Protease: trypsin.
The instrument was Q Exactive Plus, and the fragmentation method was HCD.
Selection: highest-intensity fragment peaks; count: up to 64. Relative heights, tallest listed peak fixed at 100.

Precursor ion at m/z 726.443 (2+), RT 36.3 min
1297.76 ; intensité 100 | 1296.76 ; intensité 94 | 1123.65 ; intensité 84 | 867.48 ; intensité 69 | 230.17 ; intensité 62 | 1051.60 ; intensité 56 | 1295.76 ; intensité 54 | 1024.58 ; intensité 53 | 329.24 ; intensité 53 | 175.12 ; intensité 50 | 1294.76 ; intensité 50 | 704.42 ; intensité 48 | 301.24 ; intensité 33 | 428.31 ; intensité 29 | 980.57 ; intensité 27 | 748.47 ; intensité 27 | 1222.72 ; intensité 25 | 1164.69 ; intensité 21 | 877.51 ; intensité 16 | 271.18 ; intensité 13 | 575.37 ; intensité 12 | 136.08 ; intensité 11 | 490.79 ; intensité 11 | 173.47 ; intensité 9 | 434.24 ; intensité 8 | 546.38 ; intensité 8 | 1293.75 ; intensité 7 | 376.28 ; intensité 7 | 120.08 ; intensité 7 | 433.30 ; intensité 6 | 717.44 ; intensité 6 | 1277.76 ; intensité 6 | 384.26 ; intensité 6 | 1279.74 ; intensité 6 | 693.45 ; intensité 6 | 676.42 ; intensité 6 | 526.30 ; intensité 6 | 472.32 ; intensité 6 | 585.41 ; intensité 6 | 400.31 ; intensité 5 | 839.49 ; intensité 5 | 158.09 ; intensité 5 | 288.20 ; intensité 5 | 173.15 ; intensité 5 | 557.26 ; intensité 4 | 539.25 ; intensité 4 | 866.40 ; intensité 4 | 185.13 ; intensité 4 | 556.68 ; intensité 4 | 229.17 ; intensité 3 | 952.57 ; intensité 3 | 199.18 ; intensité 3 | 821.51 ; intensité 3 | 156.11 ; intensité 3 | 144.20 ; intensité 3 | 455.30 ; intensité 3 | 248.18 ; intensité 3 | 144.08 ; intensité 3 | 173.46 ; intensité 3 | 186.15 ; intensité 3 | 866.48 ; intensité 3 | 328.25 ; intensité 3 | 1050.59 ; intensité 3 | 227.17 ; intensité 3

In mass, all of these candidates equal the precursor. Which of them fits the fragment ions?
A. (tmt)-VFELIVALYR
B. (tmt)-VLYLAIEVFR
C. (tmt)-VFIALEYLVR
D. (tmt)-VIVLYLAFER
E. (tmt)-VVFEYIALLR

Candidate E.

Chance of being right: 99%
What each peak is:
- 120.08: imm F
- 136.08: imm Y
- 158.09: y1-17
- 175.12: y1
- 185.13: internal IA
- 199.18: internal LL-28
- 227.17: internal LL
- 230.17: tag ion
- 271.18: y2-17
- 288.20: y2
- 301.24: a1
- 329.24: b1
- 384.26: y3-17
- 400.31: a2
- 428.31: b2
- 455.30: y4-17
- 472.32: y4
- 539.25: internal VFEY
- 575.37: b3
- 585.41: y5
- 676.42: a4
- 704.42: b4
- 717.44: parent-18^2
- 748.47: y6
- 839.49: a5
- 867.48: b5
- 877.51: y7
- 952.57: a6
- 980.57: b6
- 1024.58: y8
- 1051.60: b7
- 1123.65: y9
- 1164.69: b8
- 1277.76: b9